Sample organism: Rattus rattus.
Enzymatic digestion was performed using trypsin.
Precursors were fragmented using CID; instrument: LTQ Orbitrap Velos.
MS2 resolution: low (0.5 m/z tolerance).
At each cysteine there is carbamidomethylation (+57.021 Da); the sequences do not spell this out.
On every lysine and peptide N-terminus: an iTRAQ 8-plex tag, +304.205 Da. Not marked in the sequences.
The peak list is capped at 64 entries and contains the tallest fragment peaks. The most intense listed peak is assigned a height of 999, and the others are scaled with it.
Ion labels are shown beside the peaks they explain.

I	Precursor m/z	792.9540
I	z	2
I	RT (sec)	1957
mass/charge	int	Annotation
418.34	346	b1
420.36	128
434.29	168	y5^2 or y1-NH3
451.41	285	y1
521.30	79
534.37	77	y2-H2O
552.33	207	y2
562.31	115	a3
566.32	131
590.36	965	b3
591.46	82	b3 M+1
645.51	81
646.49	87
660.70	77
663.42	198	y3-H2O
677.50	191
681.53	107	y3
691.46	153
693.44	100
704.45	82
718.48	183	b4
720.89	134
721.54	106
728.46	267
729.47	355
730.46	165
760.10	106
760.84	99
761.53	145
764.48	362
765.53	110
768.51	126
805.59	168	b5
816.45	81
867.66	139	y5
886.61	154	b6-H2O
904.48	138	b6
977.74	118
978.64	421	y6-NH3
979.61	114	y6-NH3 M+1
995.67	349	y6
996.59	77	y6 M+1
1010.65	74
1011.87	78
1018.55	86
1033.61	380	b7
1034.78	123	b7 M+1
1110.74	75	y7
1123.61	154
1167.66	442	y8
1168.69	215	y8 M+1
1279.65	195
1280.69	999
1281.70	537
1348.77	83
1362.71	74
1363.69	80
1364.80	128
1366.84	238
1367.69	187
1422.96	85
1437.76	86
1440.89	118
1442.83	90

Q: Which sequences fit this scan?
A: LGDQSVETK
Match probability: 99%